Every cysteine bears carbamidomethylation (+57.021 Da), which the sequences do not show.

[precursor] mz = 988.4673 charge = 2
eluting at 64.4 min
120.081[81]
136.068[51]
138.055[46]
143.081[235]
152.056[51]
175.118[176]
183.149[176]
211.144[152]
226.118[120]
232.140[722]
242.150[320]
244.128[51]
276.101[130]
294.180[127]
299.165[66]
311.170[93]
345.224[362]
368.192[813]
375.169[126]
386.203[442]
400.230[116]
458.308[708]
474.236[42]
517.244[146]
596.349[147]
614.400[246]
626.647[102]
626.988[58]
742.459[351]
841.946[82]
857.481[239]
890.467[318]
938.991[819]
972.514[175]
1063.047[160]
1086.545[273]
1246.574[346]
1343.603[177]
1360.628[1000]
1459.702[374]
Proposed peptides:
1. (+43.01)-VVSGMVNCNDDQGVLLGR | probable
Modifications: carbamylation on the N-terminus | Elemental formula: C79H134N26O29S2 | Explained intensity: 75% | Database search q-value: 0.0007 | Protein match: Protein-glutamine gamma-glutamyltransferase 2 (TGM2, P21980) | Precursor neutral mass: 1974.920 Da
Explained peaks:
120.081[81] = n/a
136.068[51] = n/a
138.055[46] = n/a
143.081[235] = b1
152.056[51] = n/a
175.118[176] = y1
183.149[176] = n/a
211.144[152] = n/a
226.118[120] = int. VSG-H2O
232.140[722] = y2
242.150[320] = b2
244.128[51] = int. VSG
276.101[130] = int. SGM
294.180[127] = n/a
299.165[66] = n/a
311.170[93] = b3-H2O
345.224[362] = y3
368.192[813] = b4-H2O
375.169[126] = int. VSGM
386.203[442] = b4
400.230[116] = n/a
458.308[708] = y4
474.236[42] = n/a
517.244[146] = b5
596.349[147] = n/a
614.400[246] = y6
626.647[102] = n/a
626.988[58] = n/a
742.459[351] = y7
841.946[82] = n/a
857.481[239] = y8
890.467[318] = n/a
938.991[819] = n/a
972.514[175] = y9
1063.047[160] = n/a
1086.545[273] = y10
1246.574[346] = y11
1343.603[177] = y12-NH3
1360.628[1000] = y12
1459.702[374] = y13

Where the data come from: Taxon: Homo sapiens. Recorded for this sample: material: cancer cell line. Cleavage enzyme: trypsin. Tandem mass spectra were obtained on Q Exactive Plus.